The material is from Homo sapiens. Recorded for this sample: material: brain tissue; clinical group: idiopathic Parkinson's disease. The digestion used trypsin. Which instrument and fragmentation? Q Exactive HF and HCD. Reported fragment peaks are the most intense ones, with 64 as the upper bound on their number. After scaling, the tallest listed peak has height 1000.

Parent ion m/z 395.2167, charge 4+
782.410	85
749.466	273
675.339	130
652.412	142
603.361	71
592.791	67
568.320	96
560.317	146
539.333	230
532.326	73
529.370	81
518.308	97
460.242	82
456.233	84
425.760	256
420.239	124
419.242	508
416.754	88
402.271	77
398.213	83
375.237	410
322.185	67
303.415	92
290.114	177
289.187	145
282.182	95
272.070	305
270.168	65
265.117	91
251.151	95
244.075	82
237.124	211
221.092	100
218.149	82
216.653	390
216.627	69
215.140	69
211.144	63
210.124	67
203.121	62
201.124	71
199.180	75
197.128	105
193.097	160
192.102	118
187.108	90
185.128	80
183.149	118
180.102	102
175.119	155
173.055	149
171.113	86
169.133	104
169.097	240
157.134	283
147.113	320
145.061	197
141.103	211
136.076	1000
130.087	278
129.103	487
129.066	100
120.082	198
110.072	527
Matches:
1. PAILTYHDVGLNHK (99%)
Formula: C72H112N20O20; Calculated monoisotopic mass: 1576.8362 Da; Mass error: +1.0 ppm; Cleavages seen: 8 of 13; Source protein: Protein NDRG4 (NDRG4, Q9ULP0); Organism: Homo sapiens; Observed mass: 1576.838 Da; Order taken from the database: P1-A2, L4-Y6, G10-L11, N12-H13
Fragment matches: 147.113 [y1], 398.213 [y3], 568.320 [y5], 782.410 [y7], 460.242 [y8 2+], 169.097 [b2], 282.182 [b3], 456.233 [b8 2+], 129.103 [y1-H2O], 130.087 [y1-NH3], 141.103 [a2], 110.072 [immonium H], 136.076 [immonium Y]